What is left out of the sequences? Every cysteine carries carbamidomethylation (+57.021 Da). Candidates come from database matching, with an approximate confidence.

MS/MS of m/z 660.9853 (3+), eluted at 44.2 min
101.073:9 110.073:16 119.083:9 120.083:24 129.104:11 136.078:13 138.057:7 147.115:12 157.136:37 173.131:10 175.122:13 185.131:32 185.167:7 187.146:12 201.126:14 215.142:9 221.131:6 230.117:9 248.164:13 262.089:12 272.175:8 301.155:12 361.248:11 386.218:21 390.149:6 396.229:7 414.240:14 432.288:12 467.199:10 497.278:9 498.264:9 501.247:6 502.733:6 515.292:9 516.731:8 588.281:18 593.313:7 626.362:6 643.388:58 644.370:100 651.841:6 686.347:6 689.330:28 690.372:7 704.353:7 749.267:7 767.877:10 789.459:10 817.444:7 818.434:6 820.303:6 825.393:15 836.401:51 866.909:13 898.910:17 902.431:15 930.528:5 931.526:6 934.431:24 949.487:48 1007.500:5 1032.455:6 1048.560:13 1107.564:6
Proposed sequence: IAM[+15.9949]DYADHVIFTSDNPR, secure, 99%
Mods: oxidation on M3
Elemental formula: C86H129N23O29S
Explained intensity: 49%
Bond coverage: 15 of 16
Source protein: UDP-N-acetylmuramoyl-L-alanyl-D-glutamate--2,6-diaminopimelate ligase (murE, A0AAW9JXV3)
Residues: 396-412
Labelled peaks: 110.07 -> imm. H; 120.08 -> imm. F; 136.08 -> imm. Y; 157.14 -> a2; 175.12 -> y1; 185.13 -> b2; 272.18 -> y2; 386.22 -> y3; 467.20 -> b8++; 501.25 -> y4; 516.73 -> b9++; 588.28 -> y5; 593.31 -> y10++; 686.35 -> y12++; 689.33 -> y6; 767.88 -> y13++; 825.39 -> y14++; 836.40 -> y7; 866.91 -> y15-CH4SO++; 898.91 -> y15++; 902.43 -> y16-CH4SO++; 934.43 -> y16++; 949.49 -> y8; 1032.46 -> b9; 1048.56 -> y9

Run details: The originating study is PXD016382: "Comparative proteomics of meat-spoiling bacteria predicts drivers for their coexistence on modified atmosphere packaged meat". Experimental condition: material: bacterial cells; medium: meat simulation medium; time: exponential growth phase. Digestion enzyme: trypsin. Data were collected with HCD fragmentation on Q Exactive HF-X.